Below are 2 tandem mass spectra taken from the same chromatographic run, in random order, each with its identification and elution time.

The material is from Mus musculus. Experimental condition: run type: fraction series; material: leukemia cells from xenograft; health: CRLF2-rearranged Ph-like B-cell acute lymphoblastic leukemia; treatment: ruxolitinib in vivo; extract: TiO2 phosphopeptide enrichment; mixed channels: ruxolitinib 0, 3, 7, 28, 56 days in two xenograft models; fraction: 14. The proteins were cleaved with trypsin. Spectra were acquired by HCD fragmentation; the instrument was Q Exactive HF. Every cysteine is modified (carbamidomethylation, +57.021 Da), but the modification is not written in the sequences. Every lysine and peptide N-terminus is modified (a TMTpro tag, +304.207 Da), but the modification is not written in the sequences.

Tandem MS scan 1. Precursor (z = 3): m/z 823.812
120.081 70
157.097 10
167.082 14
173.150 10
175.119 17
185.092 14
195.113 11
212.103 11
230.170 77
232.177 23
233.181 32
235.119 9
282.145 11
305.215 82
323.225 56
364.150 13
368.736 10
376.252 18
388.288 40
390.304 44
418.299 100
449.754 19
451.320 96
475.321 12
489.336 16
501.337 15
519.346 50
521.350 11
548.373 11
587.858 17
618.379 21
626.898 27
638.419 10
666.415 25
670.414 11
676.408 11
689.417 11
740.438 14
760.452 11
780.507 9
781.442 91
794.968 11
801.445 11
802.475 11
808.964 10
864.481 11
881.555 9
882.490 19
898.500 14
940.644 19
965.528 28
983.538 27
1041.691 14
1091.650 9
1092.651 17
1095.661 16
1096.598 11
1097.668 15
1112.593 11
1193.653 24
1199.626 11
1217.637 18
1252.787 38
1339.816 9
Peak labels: b1 418.299; y1 451.320; b4 781.442; tag ion 305.215; imm(F) 120.081; b2 519.346; a1 390.304; y6 1252.787; b6-H2O 965.528; y6++ 626.898; b6 983.538; b3 666.415; y6-NH3++ 618.379; y3 940.644; b5 882.490; b8 1217.637; b2-H2O 501.337; y4 1041.691; internal SP 185.092; internal SP-H2O 167.082; internal TFD 364.150; b5-H2O 864.481; internal PN 212.103; y4++ 521.350; b7-H2O 1112.593; b8-H2O 1199.626; y7++ 670.414; internal PNTGK 802.475; a3 638.419; internal SP-CO 157.097; y7 1339.816
Possible identities: {"LTFDTTFSPNTGKK": 0.99}
tR = 93.4 min

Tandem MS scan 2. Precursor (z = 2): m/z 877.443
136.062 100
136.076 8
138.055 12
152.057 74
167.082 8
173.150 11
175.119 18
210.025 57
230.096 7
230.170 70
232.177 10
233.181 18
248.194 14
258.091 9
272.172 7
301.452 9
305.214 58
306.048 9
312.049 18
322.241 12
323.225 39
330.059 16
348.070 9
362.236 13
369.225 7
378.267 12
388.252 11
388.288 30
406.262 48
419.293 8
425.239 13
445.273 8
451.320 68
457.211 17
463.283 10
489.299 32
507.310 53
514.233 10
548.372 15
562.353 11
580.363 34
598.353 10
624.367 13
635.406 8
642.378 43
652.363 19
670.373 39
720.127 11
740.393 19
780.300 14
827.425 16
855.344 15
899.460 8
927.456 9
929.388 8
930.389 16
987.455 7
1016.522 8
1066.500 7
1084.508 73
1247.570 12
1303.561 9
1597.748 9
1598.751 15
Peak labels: y6 1084.508; y1 451.320; tag ion 305.214; b2 507.310; b1 406.262; a3 642.378; b3 670.373; y2 580.363; b2-H2O 489.299; b3-H2O 652.363; y3 740.393; y4 827.425; y7 1247.570; a1 378.267; y2-H2O 562.353; b5 927.456; b8 1303.561; a5 899.460; imm(Y) 136.076; y5 987.455; y6-H2O 1066.500
Possible identities: {"TTYPCSCEK": 0.99}
tR = 30.3 min